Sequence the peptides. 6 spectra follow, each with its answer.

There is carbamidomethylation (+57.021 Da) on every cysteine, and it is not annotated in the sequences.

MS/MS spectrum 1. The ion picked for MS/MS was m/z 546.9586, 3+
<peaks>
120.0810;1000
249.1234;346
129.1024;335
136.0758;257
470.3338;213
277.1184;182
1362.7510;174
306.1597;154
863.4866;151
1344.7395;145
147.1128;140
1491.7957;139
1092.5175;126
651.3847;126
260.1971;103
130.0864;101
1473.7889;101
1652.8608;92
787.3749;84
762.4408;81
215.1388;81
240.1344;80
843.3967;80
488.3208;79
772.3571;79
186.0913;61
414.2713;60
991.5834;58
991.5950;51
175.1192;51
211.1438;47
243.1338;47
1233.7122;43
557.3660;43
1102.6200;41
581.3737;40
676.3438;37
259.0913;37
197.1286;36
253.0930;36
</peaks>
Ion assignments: Imm-F at 120.08, y1-H2O at 129.10, y1-NH3 at 130.09, Imm-Y at 136.08, y1 at 147.11, internal PL at 211.14, internal EL-CO at 215.14, internal EL at 243.13, a2 at 249.12, internal EE at 259.09, y2 at 260.20, b2 at 277.12, y4 at 470.33, y6 at 762.44, y7 at 863.49, y8 at 991.58, y9-H2O at 1102.62, y10 at 1233.71, y11-H2O at 1344.74, y11 at 1362.75, y12-H2O at 1473.79, y12 at 1491.80
Candidate: FEELEKTYEPLLK
Chance of being right: 99%
Theoretical neutral mass: 1637.8552 Da
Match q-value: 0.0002
Organism: Nematostella vectensis
Precursor neutral mass: 1637.854 Da
Order not fixed by the main ion series: L4-E5, Y8-E9, P10-L11

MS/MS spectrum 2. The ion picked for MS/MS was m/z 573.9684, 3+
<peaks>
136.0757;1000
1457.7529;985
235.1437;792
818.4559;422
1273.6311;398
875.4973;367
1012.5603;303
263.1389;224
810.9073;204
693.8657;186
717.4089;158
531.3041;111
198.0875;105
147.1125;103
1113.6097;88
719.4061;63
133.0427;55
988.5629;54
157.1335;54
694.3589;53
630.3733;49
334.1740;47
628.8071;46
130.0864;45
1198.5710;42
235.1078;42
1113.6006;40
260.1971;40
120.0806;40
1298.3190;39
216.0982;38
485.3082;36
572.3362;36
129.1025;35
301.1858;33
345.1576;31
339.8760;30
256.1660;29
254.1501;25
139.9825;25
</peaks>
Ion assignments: Imm-F at 120.08, y1-H2O at 129.10, y1-NH3 at 130.09, Imm-C(cam) at 133.04, Imm-Y at 136.08, y1 at 147.11, internal YA at 235.11, a2 at 235.14, y2 at 260.20, b2 at 263.14, b3 at 334.17, internal AIC at 345.16, y5 at 485.31, y6 at 572.34, y12-NH3^2+ at 628.81, y13^2+ at 693.87, y7 at 719.41, y15^2+ at 810.91, y9 at 875.50, y10 at 1012.56, y11 at 1113.60, y12 at 1273.63, y14 at 1457.75
Candidate: VYAICTHGVFSGPALK
Chance of being right: 99%
Theoretical neutral mass: 1718.8814 Da
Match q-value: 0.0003
Organism: Nematostella vectensis
Precursor neutral mass: 1718.883 Da
Order not fixed by the main ion series: G8-V9, G12-A14

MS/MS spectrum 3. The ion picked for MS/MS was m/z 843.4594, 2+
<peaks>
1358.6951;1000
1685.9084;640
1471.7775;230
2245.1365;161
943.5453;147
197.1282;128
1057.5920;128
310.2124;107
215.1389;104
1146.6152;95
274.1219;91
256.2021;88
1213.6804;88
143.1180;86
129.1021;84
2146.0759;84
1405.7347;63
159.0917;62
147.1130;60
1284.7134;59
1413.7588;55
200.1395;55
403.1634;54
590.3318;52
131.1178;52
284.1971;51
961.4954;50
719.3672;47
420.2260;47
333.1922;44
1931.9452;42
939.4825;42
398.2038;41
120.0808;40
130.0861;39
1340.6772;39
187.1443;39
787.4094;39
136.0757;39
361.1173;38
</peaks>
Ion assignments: y1-H2O at 129.10, y1-NH3 at 130.09, y1 at 147.11, Imm-W at 159.09, a2 at 187.14, b2-H2O at 197.13, b2 at 215.14, b3-H2O at 310.21, y2 at 333.19, internal PDGK at 398.20, y3 at 420.23, y5 at 590.33, y6 at 719.37, y8 at 961.50, y10 at 1146.62, y12-H2O at 1340.68, y12 at 1358.70, y13 at 1471.78, precursor at 1685.91
Candidate: ITLPDGKEIEGLSWK
Chance of being right: 99%
Theoretical neutral mass: 1684.9036 Da
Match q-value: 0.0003
Organism: Nematostella vectensis
Precursor neutral mass: 1684.904 Da
Order not fixed by the main ion series: I1-T2, P4-D5, G6-K7, E8-I9, G11-L12

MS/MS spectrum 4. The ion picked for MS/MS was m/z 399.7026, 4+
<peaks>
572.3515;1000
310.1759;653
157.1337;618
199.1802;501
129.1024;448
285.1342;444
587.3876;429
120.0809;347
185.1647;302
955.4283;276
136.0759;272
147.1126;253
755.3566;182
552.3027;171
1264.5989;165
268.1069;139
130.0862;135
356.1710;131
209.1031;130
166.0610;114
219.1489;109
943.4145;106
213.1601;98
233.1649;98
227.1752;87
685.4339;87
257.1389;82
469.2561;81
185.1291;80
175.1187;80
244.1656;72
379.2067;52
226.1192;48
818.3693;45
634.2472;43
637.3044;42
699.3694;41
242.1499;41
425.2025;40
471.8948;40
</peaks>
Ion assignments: Imm-F at 120.08, y1-H2O at 129.10, y1-NH3 at 130.09, Imm-Y at 136.08, y1 at 147.11, a2 at 157.13, b2 at 185.13, internal ALG at 242.15, y2 at 310.18, internal FHA at 356.17, internal HALG at 379.21, y3 at 425.20, b4 at 469.26, y6 at 755.36, y8 at 943.41, y11 at 1264.60
Candidate: ALFHALGMSDKDYK
Chance of being right: 99%
Theoretical neutral mass: 1594.7814 Da
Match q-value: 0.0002
Organism: Nematostella vectensis
Precursor neutral mass: 1594.781 Da
Order not fixed by the main ion series: A1-L2, A5-L6, G7-M8, S9-K11

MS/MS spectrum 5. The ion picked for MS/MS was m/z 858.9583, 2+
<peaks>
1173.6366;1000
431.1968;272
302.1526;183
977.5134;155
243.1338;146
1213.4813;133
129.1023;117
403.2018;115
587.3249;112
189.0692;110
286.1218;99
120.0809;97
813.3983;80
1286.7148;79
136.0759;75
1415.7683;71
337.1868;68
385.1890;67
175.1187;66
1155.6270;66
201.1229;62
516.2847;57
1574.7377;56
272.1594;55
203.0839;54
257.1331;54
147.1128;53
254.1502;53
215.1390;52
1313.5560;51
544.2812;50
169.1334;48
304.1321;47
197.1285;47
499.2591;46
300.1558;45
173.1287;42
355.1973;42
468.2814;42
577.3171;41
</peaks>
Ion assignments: y1-H2O at 129.10, y1 at 147.11, internal PV-CO at 169.13, b2 at 189.07, internal PV at 197.13, internal LT at 215.14, internal IE at 243.13, internal PVG at 254.15, b3 at 302.15, internal PVGT at 355.20, a4 at 403.20, b4 at 431.20, a5 at 516.28, b5 at 544.28, y5 at 577.32, y11^2+ at 587.32, y9 at 977.51, y11-H2O at 1155.63, y11 at 1173.64, y12 at 1286.71, y13 at 1415.77
Candidate: GMIELPVGTELTDLTK
Chance of being right: 90%
Theoretical neutral mass: 1715.9015 Da
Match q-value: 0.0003
Organism: Nematostella vectensis
Precursor neutral mass: 1715.902 Da
Order not fixed by the main ion series: G1-M2, P6-V7, G8-L11, T12-T15

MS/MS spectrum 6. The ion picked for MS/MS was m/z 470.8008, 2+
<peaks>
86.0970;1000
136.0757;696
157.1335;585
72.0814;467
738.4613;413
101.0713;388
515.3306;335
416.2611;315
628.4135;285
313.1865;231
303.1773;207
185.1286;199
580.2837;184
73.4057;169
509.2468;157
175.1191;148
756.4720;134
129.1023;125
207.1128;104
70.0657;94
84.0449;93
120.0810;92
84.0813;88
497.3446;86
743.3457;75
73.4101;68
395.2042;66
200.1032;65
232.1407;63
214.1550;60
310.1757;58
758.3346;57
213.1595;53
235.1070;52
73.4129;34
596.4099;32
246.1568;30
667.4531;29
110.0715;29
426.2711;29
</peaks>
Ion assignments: Imm-V at 72.08, Imm-Q-NH3 at 84.04, Imm-L/I at 86.10, Imm-Q at 101.07, a2 at 157.13, y1 at 175.12, b2 at 185.13, internal AQ at 200.10, internal LV at 213.16, y2 at 246.16, y3 at 303.18, b3 at 313.19, y4 at 416.26, b4 at 426.27, y5 at 515.33, y6 at 628.41, y7 at 756.47
Candidate: LAQLVLGAR
Chance of being right: 99%
Theoretical neutral mass: 939.5866 Da
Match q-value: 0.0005
Organism: Nematostella vectensis
Precursor neutral mass: 939.587 Da
Order not fixed by the main ion series: L1-A2

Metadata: The specimen is from Nematostella vectensis. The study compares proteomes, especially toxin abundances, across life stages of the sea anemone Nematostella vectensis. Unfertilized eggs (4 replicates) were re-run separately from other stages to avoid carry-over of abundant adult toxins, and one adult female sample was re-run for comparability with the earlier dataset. For digestion, trypsin was used. MS used: Q Exactive. Fragments with a clear isotope pattern were recalculated as singly charged ions.